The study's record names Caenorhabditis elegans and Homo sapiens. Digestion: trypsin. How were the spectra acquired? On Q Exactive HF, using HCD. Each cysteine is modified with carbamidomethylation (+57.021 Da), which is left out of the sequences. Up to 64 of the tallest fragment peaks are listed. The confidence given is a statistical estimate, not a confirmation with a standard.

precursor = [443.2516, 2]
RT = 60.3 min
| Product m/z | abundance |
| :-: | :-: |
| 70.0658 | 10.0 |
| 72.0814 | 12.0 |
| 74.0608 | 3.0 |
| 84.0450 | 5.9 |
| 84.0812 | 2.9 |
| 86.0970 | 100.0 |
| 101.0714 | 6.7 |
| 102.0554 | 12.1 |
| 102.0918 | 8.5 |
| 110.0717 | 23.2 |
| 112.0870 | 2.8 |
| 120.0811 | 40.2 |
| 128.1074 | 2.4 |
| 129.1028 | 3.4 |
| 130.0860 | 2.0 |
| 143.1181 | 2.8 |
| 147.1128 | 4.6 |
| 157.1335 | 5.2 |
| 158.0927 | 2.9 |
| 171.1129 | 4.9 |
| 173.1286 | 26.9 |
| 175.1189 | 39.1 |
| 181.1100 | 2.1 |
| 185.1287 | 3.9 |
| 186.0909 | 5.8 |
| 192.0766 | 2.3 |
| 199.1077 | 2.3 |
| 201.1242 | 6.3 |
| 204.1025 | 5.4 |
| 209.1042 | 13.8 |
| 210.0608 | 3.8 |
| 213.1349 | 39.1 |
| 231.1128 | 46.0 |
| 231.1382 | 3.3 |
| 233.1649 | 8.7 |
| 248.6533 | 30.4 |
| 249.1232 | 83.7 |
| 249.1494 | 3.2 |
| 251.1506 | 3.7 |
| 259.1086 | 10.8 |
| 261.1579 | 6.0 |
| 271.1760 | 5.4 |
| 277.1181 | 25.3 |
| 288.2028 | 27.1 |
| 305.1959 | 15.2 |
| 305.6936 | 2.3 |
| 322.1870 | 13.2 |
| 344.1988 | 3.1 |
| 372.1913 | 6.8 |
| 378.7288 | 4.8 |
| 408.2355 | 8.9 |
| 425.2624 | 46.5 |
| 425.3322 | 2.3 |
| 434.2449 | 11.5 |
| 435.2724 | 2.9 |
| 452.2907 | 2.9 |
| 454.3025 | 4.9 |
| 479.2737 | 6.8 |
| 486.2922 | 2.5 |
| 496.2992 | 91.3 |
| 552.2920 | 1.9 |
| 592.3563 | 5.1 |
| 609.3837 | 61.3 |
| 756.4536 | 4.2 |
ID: EFLAHLR
Confidence: very strong
Modifications: none; Formula: C41H64N12O10; Mass error: +2.0 ppm; Share of listed intensity explained: 76%; Bond coverage: 6 of 6; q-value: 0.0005; Taxon: Caenorhabditis elegans
Annotated peaks: 84.05 (immonium E-H2O); 86.10 (immonium L/I); 102.06 (a1); 110.07 (immonium H); 112.09 (immonium R-NH3); 120.08 (immonium F); 157.13 (int LA-CO); 158.09 (y1-NH3); 175.12 (y1); 181.11 (int AH-CO); 185.13 (int LA); 209.10 (int AH); 233.16 (int FL-CO); 248.65 (y4++); 249.12 (a2); 251.15 (int HL); 259.11 (b2-H2O); 261.16 (int FL); 271.18 (y2-NH3); 277.12 (b2); 288.20 (y2); 305.20 (y5++); 322.19 (int LAH); 372.19 (b3-H2O); 378.73 (y6++); 408.24 (y3-NH3); 425.26 (y3); 434.24 (prec-H2O++); 435.27 (int LAHL); 479.27 (y4-NH3); 496.30 (y4); 592.36 (y5-NH3); 609.38 (y5); 756.45 (y6)